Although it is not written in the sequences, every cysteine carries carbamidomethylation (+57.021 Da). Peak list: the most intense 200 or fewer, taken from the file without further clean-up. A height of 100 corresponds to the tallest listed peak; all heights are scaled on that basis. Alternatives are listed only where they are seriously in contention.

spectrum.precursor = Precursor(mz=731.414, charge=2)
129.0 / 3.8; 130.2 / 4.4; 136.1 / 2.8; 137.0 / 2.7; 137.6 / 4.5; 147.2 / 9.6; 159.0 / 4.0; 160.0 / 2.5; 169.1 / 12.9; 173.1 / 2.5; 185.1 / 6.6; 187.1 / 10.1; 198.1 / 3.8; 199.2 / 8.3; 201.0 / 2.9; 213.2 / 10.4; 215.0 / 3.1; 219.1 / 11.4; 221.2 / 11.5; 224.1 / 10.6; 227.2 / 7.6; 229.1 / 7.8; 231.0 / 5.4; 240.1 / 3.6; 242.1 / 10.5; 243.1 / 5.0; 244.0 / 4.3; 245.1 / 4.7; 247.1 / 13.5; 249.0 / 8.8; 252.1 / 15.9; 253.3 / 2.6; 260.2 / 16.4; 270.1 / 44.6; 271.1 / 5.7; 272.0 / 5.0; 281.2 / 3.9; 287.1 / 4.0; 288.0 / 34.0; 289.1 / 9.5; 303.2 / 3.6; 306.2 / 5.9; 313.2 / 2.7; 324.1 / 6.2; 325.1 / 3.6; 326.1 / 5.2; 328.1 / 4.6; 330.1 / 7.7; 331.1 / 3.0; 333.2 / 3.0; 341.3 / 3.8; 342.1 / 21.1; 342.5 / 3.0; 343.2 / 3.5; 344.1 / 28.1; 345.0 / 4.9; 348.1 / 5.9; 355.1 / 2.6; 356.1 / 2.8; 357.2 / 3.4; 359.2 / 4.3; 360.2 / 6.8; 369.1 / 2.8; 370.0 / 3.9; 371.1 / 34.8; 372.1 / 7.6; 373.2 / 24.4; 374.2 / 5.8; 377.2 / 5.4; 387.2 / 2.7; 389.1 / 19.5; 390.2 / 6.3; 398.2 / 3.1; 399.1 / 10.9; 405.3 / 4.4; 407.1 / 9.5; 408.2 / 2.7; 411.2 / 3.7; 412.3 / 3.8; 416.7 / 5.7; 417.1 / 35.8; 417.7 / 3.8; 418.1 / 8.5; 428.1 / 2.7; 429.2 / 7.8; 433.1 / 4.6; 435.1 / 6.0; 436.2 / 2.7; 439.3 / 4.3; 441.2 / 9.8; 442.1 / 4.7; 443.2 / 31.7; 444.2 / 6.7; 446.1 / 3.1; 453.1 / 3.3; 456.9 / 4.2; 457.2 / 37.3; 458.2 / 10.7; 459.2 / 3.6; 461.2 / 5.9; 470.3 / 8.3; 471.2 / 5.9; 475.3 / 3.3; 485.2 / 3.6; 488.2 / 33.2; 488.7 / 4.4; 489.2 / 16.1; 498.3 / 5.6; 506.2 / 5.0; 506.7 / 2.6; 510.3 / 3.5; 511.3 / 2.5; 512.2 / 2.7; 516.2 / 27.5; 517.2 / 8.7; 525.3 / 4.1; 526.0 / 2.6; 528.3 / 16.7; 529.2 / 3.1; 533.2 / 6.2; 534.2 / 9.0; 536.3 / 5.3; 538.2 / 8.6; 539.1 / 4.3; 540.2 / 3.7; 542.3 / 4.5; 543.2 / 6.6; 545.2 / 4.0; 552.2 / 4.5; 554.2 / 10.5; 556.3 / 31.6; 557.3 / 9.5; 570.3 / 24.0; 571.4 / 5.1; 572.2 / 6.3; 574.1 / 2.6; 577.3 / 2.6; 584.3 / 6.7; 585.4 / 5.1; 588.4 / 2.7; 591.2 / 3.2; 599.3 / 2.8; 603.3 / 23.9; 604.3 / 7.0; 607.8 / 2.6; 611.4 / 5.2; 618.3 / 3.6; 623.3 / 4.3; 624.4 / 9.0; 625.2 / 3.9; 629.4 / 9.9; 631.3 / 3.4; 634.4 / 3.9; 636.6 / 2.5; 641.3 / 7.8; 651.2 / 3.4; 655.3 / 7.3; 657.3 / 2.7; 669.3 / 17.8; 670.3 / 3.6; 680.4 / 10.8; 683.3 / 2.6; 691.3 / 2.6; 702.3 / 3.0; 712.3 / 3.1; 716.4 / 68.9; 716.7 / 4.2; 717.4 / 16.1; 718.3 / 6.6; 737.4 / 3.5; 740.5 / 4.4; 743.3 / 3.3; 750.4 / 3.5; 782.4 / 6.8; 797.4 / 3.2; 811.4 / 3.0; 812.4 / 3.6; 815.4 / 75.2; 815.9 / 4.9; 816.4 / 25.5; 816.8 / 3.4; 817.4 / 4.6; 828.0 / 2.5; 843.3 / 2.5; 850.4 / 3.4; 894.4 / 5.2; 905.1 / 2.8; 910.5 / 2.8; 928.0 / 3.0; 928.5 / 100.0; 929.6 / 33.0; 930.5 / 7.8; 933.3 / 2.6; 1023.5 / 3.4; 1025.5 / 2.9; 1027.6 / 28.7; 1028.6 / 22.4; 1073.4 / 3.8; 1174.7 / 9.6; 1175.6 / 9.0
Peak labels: 147.2 y1, 260.2 y2, 373.2 y3, 488.2 y4, 603.3 y5, 716.4 y6, 815.4 y7, 928.5 y8, 1027.6 y9, 1174.7 y10, 187.1 b2, 288.0 b3, 435.1 b4, 534.2 b5, 242.1 y2-H2O, 470.3 y4-H2O, 797.4 y7-H2O, 910.5 y8-H2O, 169.1 b2-H2O, 270.1 b3-H2O, 417.1 b4-H2O, 516.2 b5-H2O, 159.0 a2, 407.1 a4, 506.2 a5, 629.4 b6-H2O or y11-H2O(2+), 374.2 y3 isotope, 517.2 b5-H2O isotope, 604.3 y5 isotope, 929.6 y8 isotope, 1028.6 y9 isotope, 1175.6 y10 isotope
Peptide call: EGTFVLVLDDLLK
Assignment confidence: 0.99
Molecular formula: C68H112N14O21; Theoretical neutral mass: 1460.8126 Da; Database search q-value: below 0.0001; Protein: Na-Ca exchanger/integrin-beta4 (Tery_0666, Q118G9); Position in protein: 822-834

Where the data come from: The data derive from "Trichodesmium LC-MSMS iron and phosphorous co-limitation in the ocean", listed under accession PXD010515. The sample derives from Trichodesmium erythraeum IMS101. Experimental condition: strain: IMS101. Digestion enzyme: trypsin. The instrument in this experiment was Orbitrap Fusion. Fragment m/z values are accurate only to about 0.5.